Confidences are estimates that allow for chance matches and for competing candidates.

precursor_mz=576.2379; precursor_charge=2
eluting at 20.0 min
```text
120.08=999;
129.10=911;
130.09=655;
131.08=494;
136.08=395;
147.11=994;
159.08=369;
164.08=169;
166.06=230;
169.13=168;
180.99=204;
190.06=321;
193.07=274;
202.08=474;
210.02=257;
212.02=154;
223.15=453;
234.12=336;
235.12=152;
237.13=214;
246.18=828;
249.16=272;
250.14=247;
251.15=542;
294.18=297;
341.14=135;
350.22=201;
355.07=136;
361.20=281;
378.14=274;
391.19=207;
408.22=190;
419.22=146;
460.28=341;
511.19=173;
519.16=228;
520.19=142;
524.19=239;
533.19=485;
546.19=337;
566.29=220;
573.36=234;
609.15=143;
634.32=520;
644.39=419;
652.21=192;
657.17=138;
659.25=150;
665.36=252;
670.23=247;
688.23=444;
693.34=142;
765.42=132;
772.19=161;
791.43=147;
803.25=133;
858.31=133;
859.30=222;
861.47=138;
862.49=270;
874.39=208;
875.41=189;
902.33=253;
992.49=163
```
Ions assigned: 120.08 is imm. F, 147.11 is y1, 129.10 is y1-H2O, 130.09 is y1-NH3, 251.15 is b2, 634.32 is y5, 223.15 is a2, 294.18 is y2, 391.19 is y3-NH3, 350.22 is b3, 408.22 is y3, 341.14 is PEN internal
Candidate: LHVDPENFK with an iron(III) ion in place of three protons (+52.911 Da); the site is not settled
Certainty: high
Runners-up: none close

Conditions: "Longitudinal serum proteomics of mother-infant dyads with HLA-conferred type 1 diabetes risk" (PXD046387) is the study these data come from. Species sampled: Homo sapiens. Experimental condition: material: cord blood serum; clinical group: HLA-conferred type 1 diabetes risk; time: birth. Proteolysis was carried out with trypsin. Tandem mass spectra were obtained on Q Exactive HF by means of HCD fragmentation.